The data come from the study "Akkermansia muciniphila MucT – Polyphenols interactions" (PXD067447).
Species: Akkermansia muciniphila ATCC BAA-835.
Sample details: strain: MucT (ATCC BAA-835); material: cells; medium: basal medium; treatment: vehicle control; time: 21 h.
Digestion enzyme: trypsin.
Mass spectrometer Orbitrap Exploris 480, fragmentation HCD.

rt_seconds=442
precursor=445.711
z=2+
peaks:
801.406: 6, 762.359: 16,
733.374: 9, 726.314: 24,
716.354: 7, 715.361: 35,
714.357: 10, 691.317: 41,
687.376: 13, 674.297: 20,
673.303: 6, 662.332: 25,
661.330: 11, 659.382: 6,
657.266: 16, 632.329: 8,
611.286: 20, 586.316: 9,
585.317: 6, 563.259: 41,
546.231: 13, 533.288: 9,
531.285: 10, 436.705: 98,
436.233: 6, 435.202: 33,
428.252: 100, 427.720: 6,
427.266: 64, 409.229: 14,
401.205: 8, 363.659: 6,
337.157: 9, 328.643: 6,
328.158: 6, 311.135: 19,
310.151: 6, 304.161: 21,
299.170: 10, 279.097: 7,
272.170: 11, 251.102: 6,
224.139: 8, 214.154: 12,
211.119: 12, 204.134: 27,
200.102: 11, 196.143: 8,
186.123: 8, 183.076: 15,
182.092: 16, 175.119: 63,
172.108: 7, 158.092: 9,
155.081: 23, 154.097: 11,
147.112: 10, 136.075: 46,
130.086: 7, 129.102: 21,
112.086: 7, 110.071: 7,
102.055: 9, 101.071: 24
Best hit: QAQQMER
Certainty: near certain, 99%
Competing matches: none close
Molecular formula: C34H59N13O13S; Calculated monoisotopic mass: 889.4076 Da; Matched intensity: 42%; Bond coverage: 6 of 6; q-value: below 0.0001; Protein: L-glutamate gamma-semialdehyde dehydrogenase (Amuc_2066, B2UPA5); Protein positions: 49-55; Taxon: Akkermansia muciniphila; Observed mass: 889.407 Da
Peak annotations: a_1 101.071 | E immonium 102.055 | R-NH3 immonium 112.086 | y_1-NH3 158.092 | a_2 172.108 | y_1 175.119 | b_2-H2O 182.092 | b_2-NH3 183.076 | b_2 200.102 | y_2 304.161 | b_3-H2O 310.151 | b_3-NH3 311.135 | b_3 328.158 | y_5-H2O^2 337.157 | y_3 435.202 | prec-H2O^2 436.705 | y_4-NH3 546.231 | y_4 563.259 | y_5-H2O 673.303 | y_5-NH3 674.297 | y_5 691.317 | y_6 762.359